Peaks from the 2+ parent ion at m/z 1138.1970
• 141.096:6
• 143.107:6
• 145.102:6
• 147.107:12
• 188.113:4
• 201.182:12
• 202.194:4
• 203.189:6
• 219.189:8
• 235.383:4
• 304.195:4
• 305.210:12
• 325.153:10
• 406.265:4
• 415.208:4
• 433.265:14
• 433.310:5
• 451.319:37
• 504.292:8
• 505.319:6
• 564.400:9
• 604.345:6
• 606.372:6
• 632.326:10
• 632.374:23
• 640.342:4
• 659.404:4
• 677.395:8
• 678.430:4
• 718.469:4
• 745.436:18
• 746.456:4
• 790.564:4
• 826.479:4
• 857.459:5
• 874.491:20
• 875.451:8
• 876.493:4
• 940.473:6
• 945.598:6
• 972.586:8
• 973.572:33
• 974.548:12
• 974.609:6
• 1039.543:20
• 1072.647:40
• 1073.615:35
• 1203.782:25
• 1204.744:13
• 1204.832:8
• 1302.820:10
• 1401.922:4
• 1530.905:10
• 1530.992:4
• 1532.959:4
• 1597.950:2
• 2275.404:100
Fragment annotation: 1072.65 b7, 451.32 y1, 973.57 b6, 1203.78 y9, 632.37 b3, 874.49 b5, 745.44 b4, 433.27 b1, 305.21 whole tag, 1302.82 y10, 564.40 y2, 857.46 b5-17, 433.31 y1-18, 790.56 y4, 1401.92 y11
Best hit: [iTRAQ8plex]-QAQIEVVPSASALIIK[iTRAQ8plex] (confidence 0.99)
Mods: an iTRAQ 8-plex tag on the N-terminus and an iTRAQ 8-plex tag on K16; Formula: C89[13C]14H179N25[15N]2O29; Monoisotopic mass: 2274.3772 Da; Mass error: +1.0 ppm; Bonds covered: 9 of 15; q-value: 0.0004; Source protein: Large ribosomal subunit protein uL11 (RPL12, P30050); Protein positions: 68-83; Measured neutral mass: 2274.379 Da; Residues whose order the peaks leave open: A2-Q3, P8-A12

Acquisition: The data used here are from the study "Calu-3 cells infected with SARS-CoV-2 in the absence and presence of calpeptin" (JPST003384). The sample analysed here came from Homo sapiens. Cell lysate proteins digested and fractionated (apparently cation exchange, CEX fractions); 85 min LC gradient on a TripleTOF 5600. Cleavage enzyme: trypsin. MS instrument: TripleTOF 5600.